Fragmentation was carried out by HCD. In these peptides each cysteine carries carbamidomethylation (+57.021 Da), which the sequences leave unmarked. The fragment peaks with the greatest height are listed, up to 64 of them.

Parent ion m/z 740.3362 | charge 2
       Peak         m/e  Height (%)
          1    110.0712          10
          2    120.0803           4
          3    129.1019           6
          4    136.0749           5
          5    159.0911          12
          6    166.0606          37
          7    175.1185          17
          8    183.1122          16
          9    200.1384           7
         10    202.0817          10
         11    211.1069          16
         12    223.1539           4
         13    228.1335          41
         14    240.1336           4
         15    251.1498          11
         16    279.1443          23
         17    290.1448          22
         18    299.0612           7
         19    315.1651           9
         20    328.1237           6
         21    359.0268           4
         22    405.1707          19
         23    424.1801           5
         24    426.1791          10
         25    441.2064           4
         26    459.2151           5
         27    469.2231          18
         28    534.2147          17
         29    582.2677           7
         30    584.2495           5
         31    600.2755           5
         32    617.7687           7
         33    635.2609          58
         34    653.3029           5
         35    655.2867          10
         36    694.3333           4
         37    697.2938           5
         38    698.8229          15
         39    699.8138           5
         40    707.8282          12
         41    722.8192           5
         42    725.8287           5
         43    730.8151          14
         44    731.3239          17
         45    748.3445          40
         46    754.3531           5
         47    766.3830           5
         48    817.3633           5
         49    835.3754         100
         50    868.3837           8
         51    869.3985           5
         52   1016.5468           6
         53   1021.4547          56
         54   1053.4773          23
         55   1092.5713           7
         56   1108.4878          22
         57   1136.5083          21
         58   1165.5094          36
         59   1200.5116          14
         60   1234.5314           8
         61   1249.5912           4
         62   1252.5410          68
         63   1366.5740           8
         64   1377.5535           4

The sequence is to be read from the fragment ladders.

Precursor record: m/z 740.3362 | charge 2+ | neutral mass 1478.658 Da.

y series (read from the C-terminus; start 19.018, water plus a proton):
y2 290.1448: +271.1270 = perhaps D + R (order unknown)
y3 405.1707: +115.0259 = D
y4 534.2147: +129.0440 = E
y5 635.2609: +101.0462 = T
y6 748.3445: +113.0836 = L/I
y7 835.3754: +87.0309 = S
y8 1021.4547: +186.0793 = W
y9 1108.4878: +87.0331 = S
y10 1165.5094: +57.0216 = G
y11 1252.5410: +87.0316 = S
y12 1366.5740: +114.0330 = N
Mass difference, last y ion to MH+: 113.09 = L/I

The b series is read from the N-terminus and starts from a proton (1.007):
b2 228.1335: +227.1262 = perhaps A + R, or L/I + N, or Q + V (order unknown)
b3 315.1651: +87.0316 = S
b5 459.2151: +144.0500 = perhaps G + S (order unknown)

Putting the steps together: LNSGSWSLTED[gap 271.1270]. This is not a full sequence. Read L as L or I.

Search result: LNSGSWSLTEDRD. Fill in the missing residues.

271.1270 = RD (calculated 271.128)
Whole peptide: calculated 1478.664 Da, measured 1478.658.

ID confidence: 0.99
Assignments: 835.3754 y7, 1252.5410 y11, 635.2609 y5, 1021.4547 y8, 228.1335 b2, 748.3445 y6, 1165.5094 y10, 1108.4878 y9, 290.1448 y2, 405.1707 y3, 534.2147 y4, 211.1069 b2-NH3, 159.0911 imm W, 202.0817 internal NS, 315.1651 b3, 1366.5740 y12, 1234.5314 y11-H2O, 200.1384 a2, 617.7687 y11-H2O^2, 817.3633 y7-H2O, 459.2151 b5, 441.2064 b5-H2O